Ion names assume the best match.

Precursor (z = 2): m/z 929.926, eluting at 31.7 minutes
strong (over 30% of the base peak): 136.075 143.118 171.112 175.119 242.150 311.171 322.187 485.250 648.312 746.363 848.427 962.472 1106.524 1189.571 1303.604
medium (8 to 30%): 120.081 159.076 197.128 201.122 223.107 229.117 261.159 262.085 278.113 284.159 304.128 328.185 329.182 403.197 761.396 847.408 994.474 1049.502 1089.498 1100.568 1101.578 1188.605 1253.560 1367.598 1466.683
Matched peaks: 175.119 -> y1; 322.187 -> y2; 485.250 -> y3; 648.312 -> y4; 761.396 -> y5; 848.427 -> y6; 962.472 -> y7; 1049.502 -> y8; 1106.524 -> y9; 1253.560 -> y10; 1367.598 -> y11; 171.112 -> b2; 242.150 -> b3; 329.182 -> b4; 1089.498 -> y9-NH3; 1303.604 -> y11-CH4SO; 311.171 -> b4-H2O; 143.118 -> a2; 159.076 -> int. AS; 201.122 -> int. SI; 262.085 -> int. NM[+15.9949]; 278.113 -> int. YN; 120.081 -> immonium F; 136.075 -> immonium Y
Likeliest peptide: AVASYNM[+15.9949]GSNSIYYFR (0.99)
Elemental formula: C83H119N21O26S | Calculated monoisotopic mass: 1857.8356 Da | Matched intensity: 77% | Species: Homo sapiens | Residues the ladder does not order: A1-V2

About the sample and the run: The sample originates from Homo sapiens. Fragmented by HCD.